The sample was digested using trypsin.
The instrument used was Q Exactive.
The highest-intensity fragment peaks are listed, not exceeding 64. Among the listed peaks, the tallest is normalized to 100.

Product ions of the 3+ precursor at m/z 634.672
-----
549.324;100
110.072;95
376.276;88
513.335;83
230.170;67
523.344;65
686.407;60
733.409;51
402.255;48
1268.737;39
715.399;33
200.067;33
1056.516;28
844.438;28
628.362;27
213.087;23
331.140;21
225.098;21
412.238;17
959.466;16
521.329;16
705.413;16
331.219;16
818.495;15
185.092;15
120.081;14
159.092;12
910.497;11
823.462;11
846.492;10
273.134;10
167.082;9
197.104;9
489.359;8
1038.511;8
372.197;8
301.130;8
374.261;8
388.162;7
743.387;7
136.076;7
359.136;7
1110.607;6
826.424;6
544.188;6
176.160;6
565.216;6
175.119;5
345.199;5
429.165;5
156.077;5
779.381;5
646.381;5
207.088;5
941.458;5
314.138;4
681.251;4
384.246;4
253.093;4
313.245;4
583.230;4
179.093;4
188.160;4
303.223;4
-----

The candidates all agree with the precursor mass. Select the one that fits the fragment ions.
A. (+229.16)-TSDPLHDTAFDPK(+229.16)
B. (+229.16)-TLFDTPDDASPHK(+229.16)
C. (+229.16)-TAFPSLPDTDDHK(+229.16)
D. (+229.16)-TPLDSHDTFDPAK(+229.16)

(+229.16)-TAFPSLPDTDDHK(+229.16) (C).

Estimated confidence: 99%
Annotation: y1 at 376.276; y2 at 513.335; y3 at 628.362; y4 at 743.387; y4++ at 372.197; y5 at 844.438; y6 at 959.466; y7 at 1056.516; b1 at 331.219; b2 at 402.255; b3 at 549.324; b4 at 646.381; b5 at 733.409; b6 at 846.492; y5-H2O at 826.424; y6-H2O at 941.458; y7-H2O at 1038.511; b2-H2O at 384.246; b5-H2O at 715.399; a1 at 303.223; a2 at 374.261; a3 at 521.329; a5 at 705.413; a6 at 818.495; PS-H2O internal at 167.082; PS internal at 185.092; PD internal at 213.087; DH-CO internal at 225.098; DH internal at 253.093; PDT internal at 314.138; PDTD internal at 429.165; PDTDD internal at 544.188; PDTDDH internal at 681.251; H immonium at 110.072; F immonium at 120.081; whole tag at 230.170